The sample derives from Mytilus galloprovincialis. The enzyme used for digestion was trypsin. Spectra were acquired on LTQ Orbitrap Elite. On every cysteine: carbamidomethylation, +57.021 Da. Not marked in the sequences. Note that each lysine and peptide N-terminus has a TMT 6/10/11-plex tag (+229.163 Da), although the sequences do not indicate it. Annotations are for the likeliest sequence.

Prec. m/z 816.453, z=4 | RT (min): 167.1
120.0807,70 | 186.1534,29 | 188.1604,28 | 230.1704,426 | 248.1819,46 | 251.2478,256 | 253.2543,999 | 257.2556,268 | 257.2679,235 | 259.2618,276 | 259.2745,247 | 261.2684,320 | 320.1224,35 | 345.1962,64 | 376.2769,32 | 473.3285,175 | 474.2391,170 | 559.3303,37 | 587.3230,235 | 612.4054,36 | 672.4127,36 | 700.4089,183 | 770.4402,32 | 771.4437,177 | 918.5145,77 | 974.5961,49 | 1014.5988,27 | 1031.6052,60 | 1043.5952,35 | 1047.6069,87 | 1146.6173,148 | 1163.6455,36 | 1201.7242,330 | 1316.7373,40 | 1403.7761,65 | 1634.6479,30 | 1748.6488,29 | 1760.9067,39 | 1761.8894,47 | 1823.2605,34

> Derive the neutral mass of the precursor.
Neutral mass: 3261.783 Da; formula: (m/z − 1.00728) × 4.

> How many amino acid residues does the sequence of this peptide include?
Residue count: 23.

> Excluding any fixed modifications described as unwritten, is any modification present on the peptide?
Negative.

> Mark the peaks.
  120.0807 F immonium
  230.1704 intact tag
  345.1962 b1
  376.2769 y1
  473.3285 y2
  474.2391 b2
  559.3303 a3
  587.3230 b3
  612.4054 y3-NH3
  672.4127 a4
  700.4089 b4
  771.4437 b5
  918.5145 b6
  974.5961 y6
  1014.5988 y7-NH3
  1031.6052 b7
  1146.6173 b8
  1201.7242 y9

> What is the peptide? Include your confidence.
DELIAFLDKPMESNGIGPTFRPK
How sure: 0.90
Close rivals: none

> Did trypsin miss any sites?
No, none.